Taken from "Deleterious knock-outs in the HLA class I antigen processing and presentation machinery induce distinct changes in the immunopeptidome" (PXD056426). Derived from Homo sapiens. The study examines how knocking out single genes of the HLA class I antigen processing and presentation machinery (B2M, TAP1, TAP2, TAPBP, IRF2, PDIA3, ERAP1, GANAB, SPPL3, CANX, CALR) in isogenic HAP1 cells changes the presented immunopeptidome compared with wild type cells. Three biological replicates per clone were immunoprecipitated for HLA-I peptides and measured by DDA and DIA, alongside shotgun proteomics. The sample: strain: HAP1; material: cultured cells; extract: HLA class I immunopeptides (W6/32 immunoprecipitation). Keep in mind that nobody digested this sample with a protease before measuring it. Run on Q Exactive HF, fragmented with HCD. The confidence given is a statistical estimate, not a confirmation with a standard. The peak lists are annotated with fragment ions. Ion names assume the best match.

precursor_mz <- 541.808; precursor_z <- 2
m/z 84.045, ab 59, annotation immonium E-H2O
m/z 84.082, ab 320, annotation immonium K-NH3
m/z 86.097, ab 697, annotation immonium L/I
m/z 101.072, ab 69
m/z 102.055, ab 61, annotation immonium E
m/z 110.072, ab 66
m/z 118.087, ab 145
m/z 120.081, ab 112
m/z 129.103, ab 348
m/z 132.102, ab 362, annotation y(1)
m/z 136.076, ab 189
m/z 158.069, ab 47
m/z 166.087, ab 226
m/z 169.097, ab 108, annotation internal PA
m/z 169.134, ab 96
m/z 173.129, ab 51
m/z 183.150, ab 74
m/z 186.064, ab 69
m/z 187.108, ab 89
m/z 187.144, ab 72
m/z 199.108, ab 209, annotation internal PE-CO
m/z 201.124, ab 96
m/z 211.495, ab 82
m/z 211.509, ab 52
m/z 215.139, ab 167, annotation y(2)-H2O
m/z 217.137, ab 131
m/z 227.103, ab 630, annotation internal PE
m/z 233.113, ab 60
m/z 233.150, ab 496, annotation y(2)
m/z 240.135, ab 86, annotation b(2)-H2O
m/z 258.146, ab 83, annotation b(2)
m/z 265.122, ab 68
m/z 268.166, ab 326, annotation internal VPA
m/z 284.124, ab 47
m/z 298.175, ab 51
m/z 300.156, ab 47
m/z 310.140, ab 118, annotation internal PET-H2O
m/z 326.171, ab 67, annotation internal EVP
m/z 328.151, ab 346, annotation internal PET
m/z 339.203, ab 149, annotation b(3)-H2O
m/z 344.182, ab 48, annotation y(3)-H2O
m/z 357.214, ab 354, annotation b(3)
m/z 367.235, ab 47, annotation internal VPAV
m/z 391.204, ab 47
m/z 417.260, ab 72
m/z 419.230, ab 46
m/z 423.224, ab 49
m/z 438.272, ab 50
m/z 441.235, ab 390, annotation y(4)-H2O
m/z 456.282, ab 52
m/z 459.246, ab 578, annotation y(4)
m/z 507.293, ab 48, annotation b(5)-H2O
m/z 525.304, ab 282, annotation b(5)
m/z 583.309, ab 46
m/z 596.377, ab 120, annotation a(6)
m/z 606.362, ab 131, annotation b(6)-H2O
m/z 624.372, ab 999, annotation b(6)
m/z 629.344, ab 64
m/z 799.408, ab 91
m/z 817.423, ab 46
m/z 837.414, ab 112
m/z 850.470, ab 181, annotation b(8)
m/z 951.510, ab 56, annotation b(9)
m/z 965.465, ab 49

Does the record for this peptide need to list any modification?
No, nothing to report.

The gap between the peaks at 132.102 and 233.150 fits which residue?
With a residue mass of 101.048, threonine (T) matches the gap of 101.048.

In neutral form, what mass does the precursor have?
1081.601 Da [(m/z − 1.00728) × 2].

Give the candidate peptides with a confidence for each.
{"KEVPAVPETL": "very high, 99%"}

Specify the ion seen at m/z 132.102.
The peak at m/z 132.102 is the ion y(1), which here means the last residue (L), charge 1+.

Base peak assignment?
m/z 624.372 corresponds to b(6), i.e. the first 6 residues (KEVPAV), charge 1+.

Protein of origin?
Large ribosomal subunit protein uL30 (RPL7, P18124), residues 9 to 18.